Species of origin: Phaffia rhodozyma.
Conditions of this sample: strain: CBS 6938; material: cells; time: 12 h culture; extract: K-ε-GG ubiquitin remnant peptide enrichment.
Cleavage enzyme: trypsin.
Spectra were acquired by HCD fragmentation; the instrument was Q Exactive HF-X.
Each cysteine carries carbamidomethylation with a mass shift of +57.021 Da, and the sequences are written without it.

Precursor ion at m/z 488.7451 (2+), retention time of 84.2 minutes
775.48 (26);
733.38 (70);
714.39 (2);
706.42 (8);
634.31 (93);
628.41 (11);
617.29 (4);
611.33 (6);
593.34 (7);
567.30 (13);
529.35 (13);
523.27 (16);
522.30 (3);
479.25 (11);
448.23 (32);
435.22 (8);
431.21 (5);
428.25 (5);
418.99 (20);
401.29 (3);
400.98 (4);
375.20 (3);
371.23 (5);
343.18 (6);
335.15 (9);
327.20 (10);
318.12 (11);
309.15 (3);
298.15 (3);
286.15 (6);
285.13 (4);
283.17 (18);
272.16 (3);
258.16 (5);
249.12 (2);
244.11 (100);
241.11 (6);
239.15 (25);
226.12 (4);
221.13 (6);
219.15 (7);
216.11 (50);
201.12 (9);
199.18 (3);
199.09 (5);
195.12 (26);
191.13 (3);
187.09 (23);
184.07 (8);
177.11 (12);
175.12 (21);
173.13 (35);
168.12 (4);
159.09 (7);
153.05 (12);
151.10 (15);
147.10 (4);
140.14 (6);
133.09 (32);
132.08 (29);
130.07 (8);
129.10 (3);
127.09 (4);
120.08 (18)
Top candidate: GWVWLCR, 99%
PTMs: only the fixed ones
Theoretical neutral mass: 975.4749 Da
Bonds covered: 5 of 6
From protein: MMS19 nucleotide excision repair protein (A0A0F7SHR4)
Protein's organism: Phaffia rhodozyma
Interpreted peaks: immonium W (159.09), y_1 (175.12), a_2 (216.11), b_2 (244.11), int. WV-CO (258.16), int. WV (286.15), y_4-NH3^2 (309.15), y_2-NH3 (318.12), y_2 (335.15), b_3 (343.18), y_3-NH3 (431.21), y_3 (448.23), y_4-NH3 (617.29), y_4 (634.31), y_5 (733.38)